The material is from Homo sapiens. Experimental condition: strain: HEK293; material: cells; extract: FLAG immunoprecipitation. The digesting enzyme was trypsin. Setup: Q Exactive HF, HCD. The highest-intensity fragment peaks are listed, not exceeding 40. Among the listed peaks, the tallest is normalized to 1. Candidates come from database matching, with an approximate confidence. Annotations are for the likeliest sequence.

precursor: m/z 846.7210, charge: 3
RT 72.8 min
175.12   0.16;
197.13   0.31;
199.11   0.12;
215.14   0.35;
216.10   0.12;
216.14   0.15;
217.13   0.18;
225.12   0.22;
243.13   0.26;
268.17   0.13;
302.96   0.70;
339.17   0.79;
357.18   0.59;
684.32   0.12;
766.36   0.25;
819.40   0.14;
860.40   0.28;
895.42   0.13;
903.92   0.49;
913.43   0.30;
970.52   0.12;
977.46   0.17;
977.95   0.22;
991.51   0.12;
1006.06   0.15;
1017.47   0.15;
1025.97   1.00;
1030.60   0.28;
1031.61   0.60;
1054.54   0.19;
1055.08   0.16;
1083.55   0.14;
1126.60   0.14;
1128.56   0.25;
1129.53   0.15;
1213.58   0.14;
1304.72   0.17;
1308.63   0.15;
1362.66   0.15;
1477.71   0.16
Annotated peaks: 175.12: y1; 215.14: a2; 216.14: internal SK; 225.12: b2-18; 243.13: b2; 339.17: b3-18; 357.18: b3; 766.36: y6; 860.40: y15^2; 895.42: y7-18; 903.92: y16^2; 913.43: y7; 977.46: y17^2; 1017.47: y18-17^2; 1025.97: y18^2; 1128.56: y9; 1362.66: y11; 1477.71: y12
Candidate sequences: {"ELNMPFSGGQDSFSKFTMEMVR": 0.99}
Monoisotopic mass: 2537.1389 Da
Matched intensity: 56%
Protein match: Centrosome-associated protein 350 (CEP350, Q5VT06)
Location: 1664-1685
Species: Homo sapiens